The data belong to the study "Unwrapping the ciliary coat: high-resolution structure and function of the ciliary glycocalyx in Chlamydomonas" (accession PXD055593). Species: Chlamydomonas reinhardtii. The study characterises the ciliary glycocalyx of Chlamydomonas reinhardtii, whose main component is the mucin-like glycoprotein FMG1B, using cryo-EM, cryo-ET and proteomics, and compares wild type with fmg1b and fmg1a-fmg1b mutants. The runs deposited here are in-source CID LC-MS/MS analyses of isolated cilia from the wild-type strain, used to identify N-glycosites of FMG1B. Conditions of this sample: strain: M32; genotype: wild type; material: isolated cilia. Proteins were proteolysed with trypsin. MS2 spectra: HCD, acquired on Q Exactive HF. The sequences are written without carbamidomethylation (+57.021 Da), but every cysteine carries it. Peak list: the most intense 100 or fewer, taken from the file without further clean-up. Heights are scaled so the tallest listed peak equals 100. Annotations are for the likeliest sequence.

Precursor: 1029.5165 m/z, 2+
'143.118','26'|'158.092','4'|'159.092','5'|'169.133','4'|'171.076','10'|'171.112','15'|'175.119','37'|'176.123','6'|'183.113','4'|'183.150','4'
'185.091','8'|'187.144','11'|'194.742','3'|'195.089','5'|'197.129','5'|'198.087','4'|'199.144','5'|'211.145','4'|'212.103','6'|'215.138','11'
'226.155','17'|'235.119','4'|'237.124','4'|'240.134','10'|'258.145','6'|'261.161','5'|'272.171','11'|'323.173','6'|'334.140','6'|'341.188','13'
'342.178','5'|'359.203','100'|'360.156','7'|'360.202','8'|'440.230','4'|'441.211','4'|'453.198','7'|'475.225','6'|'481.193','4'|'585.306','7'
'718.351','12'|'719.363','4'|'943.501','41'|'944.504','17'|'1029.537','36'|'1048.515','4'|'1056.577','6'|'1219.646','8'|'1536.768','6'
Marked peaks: 175.119 y1 +R, 359.203 y3 +PS, 718.351 y6 +PFD, 943.501 y8 +PK, 1056.577 y9 +I, 1219.646 y10 +Y, 1536.768 y13 +TTD, 171.112 b2 +GI, 258.145 b3 +S, 158.092 y1-NH3, 342.178 y3-NH3, 240.134 b3-H2O, 143.118 a2, 183.150 internal-IP-CO, 185.091 internal-PS, 211.145 internal-IP, 226.155 internal-PK, 360.156 internal-PFD, 453.198 internal-STYT, 481.193 internal-YTTD, 585.306 internal-PKPFD, 176.123 y1 iso1, 944.504 y8 iso1
Interpretation: GISTYTTDYIPKPFDPSR (prob. 99%)
Modifications: none
Calculated monoisotopic mass: 2057.0106 Da
Precursor mass error: +3.8 ppm
Matched intensity: 65%
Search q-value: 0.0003
Taxon: Chlamydomonas reinhardtii
Cleavage: one end was not made by the enzyme
Residues the ladder does not order: G1-I2, T4-Y5, T6-D8, P11-K12, P13-D15, P16-S17